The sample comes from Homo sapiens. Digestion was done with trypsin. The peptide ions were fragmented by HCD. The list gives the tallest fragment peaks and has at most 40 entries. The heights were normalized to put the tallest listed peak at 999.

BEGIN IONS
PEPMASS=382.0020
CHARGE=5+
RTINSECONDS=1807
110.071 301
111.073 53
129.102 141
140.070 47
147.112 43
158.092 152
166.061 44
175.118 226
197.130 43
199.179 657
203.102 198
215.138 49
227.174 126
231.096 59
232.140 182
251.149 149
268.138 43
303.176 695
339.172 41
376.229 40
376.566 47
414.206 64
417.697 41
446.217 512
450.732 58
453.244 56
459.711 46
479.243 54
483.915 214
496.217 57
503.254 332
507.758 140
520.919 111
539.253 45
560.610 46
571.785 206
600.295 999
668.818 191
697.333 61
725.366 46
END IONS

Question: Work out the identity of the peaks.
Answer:
| m/z | ion |
|---|---|
| 110.071 | Imm-H |
| 111.073 | Imm-H iso1 |
| 158.092 | y1-NH3 |
| 175.118 | y1 |
| 197.130 | int LT-H2O |
| 199.179 | a2 |
| 203.102 | int TE-CO |
| 215.138 | int LT |
| 227.174 | b2 |
| 231.096 | int TE |
| 232.140 | y2 |
| 251.149 | int IH |
| 303.176 | y3 |
| 414.206 | y4-H2O |
| 446.217 | y15 3+ |
| 450.732 | y9 2+ |
| 479.243 | y10 2+ |
| 483.915 | y16 3+ |
| 503.254 | y5 |
| 507.758 | y11 2+ |
| 560.610 | y18 3+ |
| 571.785 | y13 2+ |
| 600.295 | y14 2+ |
| 668.818 | y15 2+ |
| 725.366 | y16 2+ |

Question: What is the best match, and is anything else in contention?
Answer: LLTEIHGGAGGPSGRAEAGR [99%]